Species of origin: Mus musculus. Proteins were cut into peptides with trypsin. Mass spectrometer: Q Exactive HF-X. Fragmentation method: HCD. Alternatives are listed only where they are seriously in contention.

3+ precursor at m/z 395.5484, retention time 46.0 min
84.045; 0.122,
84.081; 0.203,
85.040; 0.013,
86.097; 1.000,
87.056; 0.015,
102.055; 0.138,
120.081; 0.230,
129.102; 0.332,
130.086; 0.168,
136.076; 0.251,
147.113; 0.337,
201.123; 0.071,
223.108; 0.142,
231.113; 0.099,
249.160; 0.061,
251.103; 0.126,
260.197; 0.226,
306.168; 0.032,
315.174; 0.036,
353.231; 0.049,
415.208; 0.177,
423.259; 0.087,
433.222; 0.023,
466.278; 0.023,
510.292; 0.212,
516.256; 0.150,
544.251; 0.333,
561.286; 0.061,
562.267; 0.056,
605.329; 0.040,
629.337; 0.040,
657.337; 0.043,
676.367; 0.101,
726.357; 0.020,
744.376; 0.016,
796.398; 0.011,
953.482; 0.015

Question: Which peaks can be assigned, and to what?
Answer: y1 +K at 147.113, y2 +L at 260.197, y3 +Y at 423.259, y4 +S at 510.292, b3 +EFR at 433.222, b4 +E at 562.267, y1-18 at 129.102, y1-17 at 130.086, b3-18 at 415.208, b4-18 at 544.251, b5-18 at 657.337, a1 at 102.055, IS internal at 201.123, SY-28 internal at 223.108, SY internal at 251.103, immonium E-18 at 84.045, immonium K-17 at 84.081, immonium L/I at 86.097, immonium F at 120.081, immonium Y at 136.076

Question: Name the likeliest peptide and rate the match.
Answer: EFREISYLK
Probability correct: 0.99